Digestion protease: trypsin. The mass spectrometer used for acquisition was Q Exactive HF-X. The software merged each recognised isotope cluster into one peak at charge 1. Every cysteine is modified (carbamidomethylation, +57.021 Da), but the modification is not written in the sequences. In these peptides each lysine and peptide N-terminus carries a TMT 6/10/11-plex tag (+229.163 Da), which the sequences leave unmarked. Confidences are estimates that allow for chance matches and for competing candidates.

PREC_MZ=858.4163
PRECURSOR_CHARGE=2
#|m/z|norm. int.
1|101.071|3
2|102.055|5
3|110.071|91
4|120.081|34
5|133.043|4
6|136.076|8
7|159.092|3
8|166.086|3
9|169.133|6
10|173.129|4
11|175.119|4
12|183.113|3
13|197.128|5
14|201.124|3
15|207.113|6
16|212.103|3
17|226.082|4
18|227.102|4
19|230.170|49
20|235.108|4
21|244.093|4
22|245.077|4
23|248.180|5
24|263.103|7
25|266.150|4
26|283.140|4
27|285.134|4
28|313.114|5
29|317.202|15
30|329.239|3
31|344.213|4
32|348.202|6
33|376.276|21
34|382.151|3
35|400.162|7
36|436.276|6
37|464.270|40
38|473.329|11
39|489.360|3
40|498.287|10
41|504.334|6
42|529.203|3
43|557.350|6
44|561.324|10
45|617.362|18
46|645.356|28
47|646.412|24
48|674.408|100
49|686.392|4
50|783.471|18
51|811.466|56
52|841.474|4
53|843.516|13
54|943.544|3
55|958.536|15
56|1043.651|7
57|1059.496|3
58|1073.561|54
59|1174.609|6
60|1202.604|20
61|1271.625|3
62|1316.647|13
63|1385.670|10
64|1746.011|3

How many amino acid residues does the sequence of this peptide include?
12 residues.

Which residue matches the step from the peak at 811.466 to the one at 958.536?
The residue mass of phenylalanine (F) is 147.068, which matches the gap of 147.070.

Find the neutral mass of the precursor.
1714.818 Da, where the mass equals 2 times (m/z − 1.00728).

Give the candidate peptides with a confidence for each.
SFPLHFDENSFF
Match confidence: 0.99
Also possible: n/a

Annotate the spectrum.
674.408: b4
110.071: imm(H)
811.466: b5
1073.561: b7
230.170: whole tag
464.270: b2
120.081: imm(F)
646.412: a4
1202.604: b8
783.471: a5
958.536: b6
317.202: b1
1316.647: b9
561.324: b3
1385.670: b10-H2O
400.162: HFD internal
263.103: FD internal
436.276: a2
348.202: PLH internal
207.113: SF-CO internal
1174.609: a8
102.055: imm(E)
245.077: DE internal
285.134: HF internal
244.093: EN internal
235.108: SF internal
226.082: EN-H2O internal
529.203: HFDE internal
166.086: y1

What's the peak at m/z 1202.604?
Peak m/z 1202.604 -> b8: the first 8 residues (SFPLHFDE), charge 1+.

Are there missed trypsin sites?
None were missed.